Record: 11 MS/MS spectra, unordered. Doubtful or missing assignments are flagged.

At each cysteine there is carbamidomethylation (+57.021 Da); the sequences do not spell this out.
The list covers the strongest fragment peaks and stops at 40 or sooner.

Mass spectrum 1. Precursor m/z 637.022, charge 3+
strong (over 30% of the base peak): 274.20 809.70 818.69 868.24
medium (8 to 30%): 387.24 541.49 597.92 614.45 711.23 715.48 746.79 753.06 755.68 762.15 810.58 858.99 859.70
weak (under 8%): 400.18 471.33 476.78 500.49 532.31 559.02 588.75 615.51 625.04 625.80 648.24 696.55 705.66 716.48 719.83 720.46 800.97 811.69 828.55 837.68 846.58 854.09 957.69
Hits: not identified
Observed mass: 1908.044 Da

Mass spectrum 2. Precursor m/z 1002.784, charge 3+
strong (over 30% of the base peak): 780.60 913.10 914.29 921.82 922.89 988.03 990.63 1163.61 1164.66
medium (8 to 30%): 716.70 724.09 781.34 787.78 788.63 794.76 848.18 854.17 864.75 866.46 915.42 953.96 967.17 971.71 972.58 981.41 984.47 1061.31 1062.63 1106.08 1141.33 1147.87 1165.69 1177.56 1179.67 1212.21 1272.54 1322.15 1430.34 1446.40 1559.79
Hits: unassigned
Observed mass: 3005.330 Da

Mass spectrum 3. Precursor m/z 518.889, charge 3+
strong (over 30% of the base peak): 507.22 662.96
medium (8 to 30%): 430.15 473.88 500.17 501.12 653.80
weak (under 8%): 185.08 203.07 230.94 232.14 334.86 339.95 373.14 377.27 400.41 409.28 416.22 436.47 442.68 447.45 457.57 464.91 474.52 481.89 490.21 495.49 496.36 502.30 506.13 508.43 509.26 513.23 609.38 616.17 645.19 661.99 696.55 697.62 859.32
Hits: none found
Observed mass: 1553.645 Da

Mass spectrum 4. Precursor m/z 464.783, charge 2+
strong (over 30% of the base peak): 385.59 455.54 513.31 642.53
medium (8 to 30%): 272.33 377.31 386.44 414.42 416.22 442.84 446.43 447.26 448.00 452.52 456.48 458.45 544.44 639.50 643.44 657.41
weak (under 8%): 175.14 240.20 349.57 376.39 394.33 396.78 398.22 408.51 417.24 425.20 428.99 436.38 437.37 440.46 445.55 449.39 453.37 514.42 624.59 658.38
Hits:
* SAP(ox)IKLQR - 85%
Formula: C40H73N13O12; Intensity explained: 47%; Observed mass: 927.551 Da
Annotated peaks: y1 at 175.14, b3 at 272.33, y6²⁺ or b4 at 385.59, y3-H2O at 398.22, y3 at 416.22, y3 isotope at 417.24, p-H2O²⁺ at 455.54, b5 at 513.31, b5 isotope at 514.42, y4 at 544.44, y5 at 657.41, y5 isotope at 658.38

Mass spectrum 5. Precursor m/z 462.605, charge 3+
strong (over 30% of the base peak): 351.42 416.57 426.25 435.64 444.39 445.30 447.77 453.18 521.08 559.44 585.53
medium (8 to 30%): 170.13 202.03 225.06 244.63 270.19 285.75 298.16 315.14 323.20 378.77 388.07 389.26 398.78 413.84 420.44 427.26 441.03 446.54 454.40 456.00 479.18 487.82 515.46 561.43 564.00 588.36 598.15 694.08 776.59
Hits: no reliable match
Observed mass: 1384.793 Da

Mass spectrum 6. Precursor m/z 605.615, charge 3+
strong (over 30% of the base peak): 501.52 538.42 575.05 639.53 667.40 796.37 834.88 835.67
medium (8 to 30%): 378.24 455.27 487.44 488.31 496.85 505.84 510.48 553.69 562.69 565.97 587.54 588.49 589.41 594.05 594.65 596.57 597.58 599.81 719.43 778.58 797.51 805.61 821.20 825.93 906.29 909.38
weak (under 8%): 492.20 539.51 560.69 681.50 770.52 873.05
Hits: no peptide assigned
Observed mass: 1813.823 Da

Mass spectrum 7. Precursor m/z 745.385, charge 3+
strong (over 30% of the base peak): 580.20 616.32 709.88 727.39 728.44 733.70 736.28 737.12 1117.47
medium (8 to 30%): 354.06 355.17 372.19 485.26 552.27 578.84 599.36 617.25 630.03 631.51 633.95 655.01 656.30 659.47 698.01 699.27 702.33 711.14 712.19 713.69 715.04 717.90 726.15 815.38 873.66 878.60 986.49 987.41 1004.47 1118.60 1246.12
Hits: unknown
Observed mass: 2233.133 Da

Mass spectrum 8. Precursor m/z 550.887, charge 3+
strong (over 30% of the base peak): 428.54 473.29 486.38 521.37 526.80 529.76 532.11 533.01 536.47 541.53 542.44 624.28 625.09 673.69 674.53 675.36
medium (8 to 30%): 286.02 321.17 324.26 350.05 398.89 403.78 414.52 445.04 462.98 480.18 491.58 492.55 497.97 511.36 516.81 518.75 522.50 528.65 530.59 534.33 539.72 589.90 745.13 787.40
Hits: unidentified
Observed mass: 1649.639 Da

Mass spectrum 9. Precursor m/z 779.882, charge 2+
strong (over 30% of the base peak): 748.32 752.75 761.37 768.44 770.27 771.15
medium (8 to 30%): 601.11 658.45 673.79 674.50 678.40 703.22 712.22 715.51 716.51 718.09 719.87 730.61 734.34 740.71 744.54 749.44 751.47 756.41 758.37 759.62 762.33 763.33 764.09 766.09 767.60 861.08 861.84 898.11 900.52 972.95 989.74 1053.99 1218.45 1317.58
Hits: no peptide assigned
Observed mass: 1557.749 Da

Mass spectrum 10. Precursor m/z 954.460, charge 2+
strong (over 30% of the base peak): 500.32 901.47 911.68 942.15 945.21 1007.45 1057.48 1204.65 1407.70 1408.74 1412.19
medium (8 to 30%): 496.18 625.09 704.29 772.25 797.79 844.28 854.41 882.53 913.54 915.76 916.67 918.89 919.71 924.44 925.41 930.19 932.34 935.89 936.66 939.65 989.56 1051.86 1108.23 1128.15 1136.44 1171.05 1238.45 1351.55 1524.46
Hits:
* SLIDQFFGVEFETTMK(ox) - 99%
Formula: C87H130N18O28S; Intensity explained: 41%; Observed mass: 1906.905 Da
Annotated peaks: y4 at 496.18, y5 at 625.09, b6 at 704.29, y6 at 772.25, y13²⁺ at 797.79, y14²⁺ at 854.41, y7 at 901.47, p-H2O²⁺ at 945.21, b9-H2O at 989.56, b9 at 1007.45, y9 at 1057.48, b10 at 1136.44, y10 at 1204.65, y11 at 1351.55

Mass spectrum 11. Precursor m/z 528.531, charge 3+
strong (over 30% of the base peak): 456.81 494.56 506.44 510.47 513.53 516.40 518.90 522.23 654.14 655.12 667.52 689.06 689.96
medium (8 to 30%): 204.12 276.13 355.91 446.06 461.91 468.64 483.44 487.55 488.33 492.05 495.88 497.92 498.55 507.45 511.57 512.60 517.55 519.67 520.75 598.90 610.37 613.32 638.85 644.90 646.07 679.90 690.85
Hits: no peptide assigned
Observed mass: 1582.571 Da

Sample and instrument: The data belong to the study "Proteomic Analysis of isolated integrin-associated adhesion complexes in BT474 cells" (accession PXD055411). Organism of origin: Homo sapiens. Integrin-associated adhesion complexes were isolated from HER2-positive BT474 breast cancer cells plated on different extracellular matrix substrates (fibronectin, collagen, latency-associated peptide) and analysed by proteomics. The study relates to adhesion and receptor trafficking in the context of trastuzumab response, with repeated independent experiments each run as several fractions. For these measurements the instrument was LTQ FT. Expect fragment mass errors of up to 0.5 m/z.